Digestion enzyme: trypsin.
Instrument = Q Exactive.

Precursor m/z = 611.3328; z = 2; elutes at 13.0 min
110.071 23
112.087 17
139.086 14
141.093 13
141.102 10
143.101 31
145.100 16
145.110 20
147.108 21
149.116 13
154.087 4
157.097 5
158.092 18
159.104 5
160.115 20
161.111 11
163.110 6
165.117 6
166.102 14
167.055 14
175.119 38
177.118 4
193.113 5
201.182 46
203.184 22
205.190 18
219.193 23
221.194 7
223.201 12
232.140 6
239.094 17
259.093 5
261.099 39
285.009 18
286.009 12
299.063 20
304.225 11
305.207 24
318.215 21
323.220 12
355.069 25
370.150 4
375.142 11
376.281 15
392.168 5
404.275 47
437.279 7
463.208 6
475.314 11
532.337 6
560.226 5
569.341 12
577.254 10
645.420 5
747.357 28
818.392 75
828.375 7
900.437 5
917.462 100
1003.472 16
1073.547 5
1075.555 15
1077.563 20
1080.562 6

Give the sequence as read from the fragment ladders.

The neutral mass calculated from the precursor m/z 611.3328 and charge 2+ is 1220.651 Da.

Reading from the C-terminal end, the y series starts at water plus a proton (19.018):
y1 175.119: +156.101 = R
y2 232.140: +57.021 = G
y3 392.168: +160.028 = C(+57.02)
y4 463.208: +71.040 = A
y5 577.254: +114.046 = N
y7 747.357: +170.103 = a gap consistent with A + V, or G + L/I
y8 818.392: +71.035 = A
From the final y ion to the full peptide (MH+): 403.27 = V with the terminal +304.21

The b ladder begins at 1.007 (a proton) and is read from the N-terminus:
b1 404.275: +403.268 = V with the terminal +304.21
b2 475.314: +71.039 = A
b3 532.337: +57.023 = G
b4 645.420: +113.083 = L/I

The peptide matched here is [iTRAQ8plex]-VAGINAC[Carbamidomethyl]GR; its mass is calculated as 1220.660 Da. Caveat: nothing in these steps tells L from I.

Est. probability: 99%
Annotation:
m/z 175.119: y(1)
m/z 232.140: y(2)
m/z 392.168: y(3)
m/z 463.208: y(4)
m/z 577.254: y(5)
m/z 747.357: y(7)
m/z 818.392: y(8)
m/z 404.275: b(1)
m/z 475.314: b(2)
m/z 532.337: b(3)
m/z 645.420: b(4)
m/z 158.092: y(1)-NH3
m/z 375.142: y(3)-NH3
m/z 560.226: y(5)-NH3
m/z 376.281: a(1)
m/z 112.087: immonium R-NH3